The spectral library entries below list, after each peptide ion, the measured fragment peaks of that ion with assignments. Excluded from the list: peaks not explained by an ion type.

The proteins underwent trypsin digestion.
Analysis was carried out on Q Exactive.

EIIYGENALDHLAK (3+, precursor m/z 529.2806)
136.076 100 imm Y
215.139 63 a2
1067.550 47 y10
249.160 36 int IY-CO
881.486 35 y8
696.404 33 y6
468.293 28 y4
583.320 27 y5
767.442 24 y7
366.177 17 int LDH
1230.604 17 y11
243.134 14 b2
147.113 12 y1
221.092 12 int YG
218.150 10 y2
187.072 10 int GE
130.086 9 y1-NH3
129.102 9 y1-H2O
244.093 9 int EN
437.215 8 int ALDH
251.150 8 int HL
253.094 8 int DH
159.077 8 int GE-CO
1050.532 7 y10-NH3
301.115 7 int GEN
110.071 6 imm H
331.235 6 y3
350.136 6 int YGE
225.124 5 b2-H2O
277.155 4 int IY
372.153 4 int GENA
201.124 4 y2-NH3
441.247 4 y8++
864.455 4 y8-NH3
1010.528 3 y9
Confidence: confident